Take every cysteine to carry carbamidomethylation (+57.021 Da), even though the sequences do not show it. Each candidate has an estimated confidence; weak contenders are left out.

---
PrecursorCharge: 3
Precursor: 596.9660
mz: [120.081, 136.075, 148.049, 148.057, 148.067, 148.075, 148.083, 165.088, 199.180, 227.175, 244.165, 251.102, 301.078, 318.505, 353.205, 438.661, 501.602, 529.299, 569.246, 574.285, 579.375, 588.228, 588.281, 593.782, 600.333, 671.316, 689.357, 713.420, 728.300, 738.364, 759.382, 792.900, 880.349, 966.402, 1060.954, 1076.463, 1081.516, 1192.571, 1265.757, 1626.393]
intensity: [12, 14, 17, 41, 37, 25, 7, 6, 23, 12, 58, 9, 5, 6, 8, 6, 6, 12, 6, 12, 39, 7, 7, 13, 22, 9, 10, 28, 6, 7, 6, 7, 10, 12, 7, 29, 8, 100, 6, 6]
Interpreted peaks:
120.081: imm(F)
136.075: imm(Y)
244.165: y2
529.299: y5
600.333: y6
713.420: y7
792.900: y14++
880.349: b7
1076.463: b9
Peptide: FGPYYTEPVIAGLDPK plus a sodium ion in place of a proton (+21.982 Da), site not determined (confidence 0.40)

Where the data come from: Species of origin: Mus musculus. Sample details: material: CD4+ effector T cells; extract: Strep-Tactin affinity purification of PD-1 complexes. The digest was prepared with trypsin. Acquisition was done on Orbitrap Fusion Lumos. These are deconvoluted peaks, so an ion of higher charge, the precursor included, can appear at its 1+ m/z.